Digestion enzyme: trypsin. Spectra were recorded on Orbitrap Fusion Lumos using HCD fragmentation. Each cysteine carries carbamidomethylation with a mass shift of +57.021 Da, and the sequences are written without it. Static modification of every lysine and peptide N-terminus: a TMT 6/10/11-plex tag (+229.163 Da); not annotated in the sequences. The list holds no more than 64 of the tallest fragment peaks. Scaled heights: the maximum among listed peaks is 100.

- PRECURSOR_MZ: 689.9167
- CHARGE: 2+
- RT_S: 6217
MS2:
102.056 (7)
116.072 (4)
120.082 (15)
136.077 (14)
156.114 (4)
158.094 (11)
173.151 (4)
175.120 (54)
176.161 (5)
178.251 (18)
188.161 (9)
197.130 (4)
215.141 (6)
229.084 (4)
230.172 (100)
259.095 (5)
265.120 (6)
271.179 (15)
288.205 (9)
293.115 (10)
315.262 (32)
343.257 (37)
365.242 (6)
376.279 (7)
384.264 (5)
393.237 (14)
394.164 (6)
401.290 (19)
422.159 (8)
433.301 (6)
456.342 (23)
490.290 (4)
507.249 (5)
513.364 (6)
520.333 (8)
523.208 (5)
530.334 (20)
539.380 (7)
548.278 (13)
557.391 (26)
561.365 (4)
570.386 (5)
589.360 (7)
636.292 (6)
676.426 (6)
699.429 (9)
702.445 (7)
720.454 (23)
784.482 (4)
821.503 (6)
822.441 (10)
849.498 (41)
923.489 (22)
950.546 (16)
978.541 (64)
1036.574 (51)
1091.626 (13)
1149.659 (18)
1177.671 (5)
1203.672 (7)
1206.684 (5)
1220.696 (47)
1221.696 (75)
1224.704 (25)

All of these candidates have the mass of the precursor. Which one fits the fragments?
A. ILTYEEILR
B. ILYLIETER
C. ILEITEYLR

Best fit: A
Matched b and y ions by option: 14 for A, 5 for B and 7 for C.

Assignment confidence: 0.99
Annotated peaks: Imm-E 102.056, Imm-Y 136.077, y1-NH3 158.094, y1 175.120, internal-LT-H2O 197.130, internal-LT 215.141, tag ion 230.172, internal-EE 259.095, internal-TY 265.120, y2-NH3 271.179, y2 288.205, internal-YE 293.115, a1 315.262, b1 343.257, y3-NH3 384.264, internal-TYE 394.164, y3 401.290, internal-YEE 422.159, b2 456.342, internal-LTYE 507.249, internal-TYEE 523.208, y4 530.334, b3-H2O 539.380, b3 557.391, b4-H2O 702.445, b4 720.454, a5 821.503, y6 822.441, b5 849.498, y7 923.489, a6 950.546, b6 978.541, y8 1036.574, b7 1091.626